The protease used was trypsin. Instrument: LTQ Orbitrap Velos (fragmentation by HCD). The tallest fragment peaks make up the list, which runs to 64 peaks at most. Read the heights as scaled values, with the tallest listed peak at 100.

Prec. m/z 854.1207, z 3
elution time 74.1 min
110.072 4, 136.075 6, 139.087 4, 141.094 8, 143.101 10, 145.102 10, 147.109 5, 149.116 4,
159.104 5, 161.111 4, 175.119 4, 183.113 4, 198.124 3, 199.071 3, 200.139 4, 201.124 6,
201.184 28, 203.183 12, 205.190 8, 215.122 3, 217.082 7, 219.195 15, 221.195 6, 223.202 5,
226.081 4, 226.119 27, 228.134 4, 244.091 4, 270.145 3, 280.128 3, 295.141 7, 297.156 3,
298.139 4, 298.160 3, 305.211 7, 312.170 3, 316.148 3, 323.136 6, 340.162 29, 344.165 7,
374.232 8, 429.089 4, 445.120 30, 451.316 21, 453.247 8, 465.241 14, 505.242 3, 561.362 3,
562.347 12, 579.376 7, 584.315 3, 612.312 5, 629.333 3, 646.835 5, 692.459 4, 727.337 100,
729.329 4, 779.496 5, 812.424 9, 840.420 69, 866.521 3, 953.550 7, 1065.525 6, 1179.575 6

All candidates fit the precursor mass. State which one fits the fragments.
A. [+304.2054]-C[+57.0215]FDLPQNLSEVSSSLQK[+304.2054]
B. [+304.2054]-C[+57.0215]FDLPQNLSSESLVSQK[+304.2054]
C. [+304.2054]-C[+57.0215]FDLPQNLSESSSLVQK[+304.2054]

[+304.2054]-C[+57.0215]FDLPQNLSEVSSSLQK[+304.2054], listed as A. b and y ions matched: 12 for A, 9 for B and 9 for C.

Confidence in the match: almost certain
Peak assignments: {"451.316": "y1", "579.376": "y2", "692.459": "y3", "779.496": "y4", "866.521": "y5", "953.550": "y6", "465.241": "b1", "612.312": "b2", "727.337": "b3", "840.420": "b4", "1065.525": "b6", "1179.575": "b7", "561.362": "y2-H2O", "562.347": "y2-NH3", "584.315": "a2", "812.424": "a4", "183.113": "internal LS-H2O", "198.124": "internal PQ-CO", "199.071": "internal SE-H2O", "200.139": "internal NL-CO", "201.124": "internal LS", "217.082": "internal SE", "226.119": "internal PQ", "228.134": "internal NL", "298.139": "internal SEV-H2O", "316.148": "internal SEV", "340.162": "internal PQN", "453.247": "internal LPQN", "305.211": "whole tag"}